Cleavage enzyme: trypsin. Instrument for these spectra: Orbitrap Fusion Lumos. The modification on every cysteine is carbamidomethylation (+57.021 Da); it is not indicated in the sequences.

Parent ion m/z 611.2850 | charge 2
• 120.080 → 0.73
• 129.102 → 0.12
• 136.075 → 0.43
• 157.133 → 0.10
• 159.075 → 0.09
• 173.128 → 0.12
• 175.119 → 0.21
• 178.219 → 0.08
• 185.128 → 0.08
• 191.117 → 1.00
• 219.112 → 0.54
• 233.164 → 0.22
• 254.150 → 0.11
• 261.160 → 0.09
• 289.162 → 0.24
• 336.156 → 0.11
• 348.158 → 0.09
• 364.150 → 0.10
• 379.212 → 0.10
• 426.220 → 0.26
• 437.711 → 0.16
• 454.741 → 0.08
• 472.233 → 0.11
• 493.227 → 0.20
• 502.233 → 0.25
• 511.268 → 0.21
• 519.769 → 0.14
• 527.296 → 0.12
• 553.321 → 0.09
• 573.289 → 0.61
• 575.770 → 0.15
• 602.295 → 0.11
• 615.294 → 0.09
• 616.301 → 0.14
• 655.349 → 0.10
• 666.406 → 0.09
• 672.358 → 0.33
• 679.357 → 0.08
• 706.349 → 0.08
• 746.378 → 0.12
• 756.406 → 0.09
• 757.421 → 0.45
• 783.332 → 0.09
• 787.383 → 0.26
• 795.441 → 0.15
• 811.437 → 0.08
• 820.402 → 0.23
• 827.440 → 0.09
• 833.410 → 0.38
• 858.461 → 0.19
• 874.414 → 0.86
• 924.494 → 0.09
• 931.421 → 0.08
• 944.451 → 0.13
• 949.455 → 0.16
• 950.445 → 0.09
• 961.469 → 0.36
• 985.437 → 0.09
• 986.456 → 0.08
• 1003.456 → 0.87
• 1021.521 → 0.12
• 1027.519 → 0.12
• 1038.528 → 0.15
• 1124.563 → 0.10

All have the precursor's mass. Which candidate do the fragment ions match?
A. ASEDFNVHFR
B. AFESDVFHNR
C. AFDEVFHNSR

B, AFESDVFHNR.

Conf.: 99%
Fragment annotation: [(175.119, "y1"), (289.162, "y2"), (426.220, "y3"), (573.289, "y4"), (672.358, "y5"), (787.383, "y6"), (874.414, "y7"), (437.711, "y7++"), (1003.456, "y8"), (502.233, "y8++"), (575.770, "y9++"), (219.112, "b2"), (348.158, "b3"), (493.227, "y8-H2O++"), (191.117, "a2"), (364.150, "internal FES"), (120.080, "imm(F)")]
Probable second peptide in the scan: ALNEELHLQR/2 at m/z 611.83, with b2 185.128, y4 553.321, y5 666.406, y6 795.441, y7 924.494, y8 1038.528